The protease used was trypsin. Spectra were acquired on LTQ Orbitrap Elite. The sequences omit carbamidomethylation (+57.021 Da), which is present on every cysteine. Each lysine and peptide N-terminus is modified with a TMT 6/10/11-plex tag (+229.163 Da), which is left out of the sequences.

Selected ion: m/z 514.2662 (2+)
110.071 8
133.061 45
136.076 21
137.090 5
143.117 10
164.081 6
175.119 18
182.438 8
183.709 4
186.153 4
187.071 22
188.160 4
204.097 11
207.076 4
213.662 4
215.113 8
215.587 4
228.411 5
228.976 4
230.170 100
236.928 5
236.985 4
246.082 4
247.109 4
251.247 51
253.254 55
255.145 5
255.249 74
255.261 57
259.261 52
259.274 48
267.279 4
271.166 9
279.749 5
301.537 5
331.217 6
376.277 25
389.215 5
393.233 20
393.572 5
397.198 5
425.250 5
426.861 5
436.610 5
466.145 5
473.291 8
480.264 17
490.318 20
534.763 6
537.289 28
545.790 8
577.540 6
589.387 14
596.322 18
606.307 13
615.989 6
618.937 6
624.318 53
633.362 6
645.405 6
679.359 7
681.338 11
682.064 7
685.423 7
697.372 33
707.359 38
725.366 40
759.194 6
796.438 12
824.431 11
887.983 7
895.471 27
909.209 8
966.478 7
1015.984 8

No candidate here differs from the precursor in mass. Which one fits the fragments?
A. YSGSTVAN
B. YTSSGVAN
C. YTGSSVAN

Answer: A
For the b and y ions, the match counts are 9 for A, 6 for B and 6 for C.

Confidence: 0.99
Ions assigned:
y1 133.061
immonium Y 136.076
y2-NH3 187.071
y2 204.097
tag ion 230.170
b1 393.233
b2 480.264
b3 537.289
a4 596.322
b4-H2O 606.307
b4 624.318
a5 697.372
b5-H2O 707.359
b5 725.366
a6 796.438
b6 824.431
b7 895.471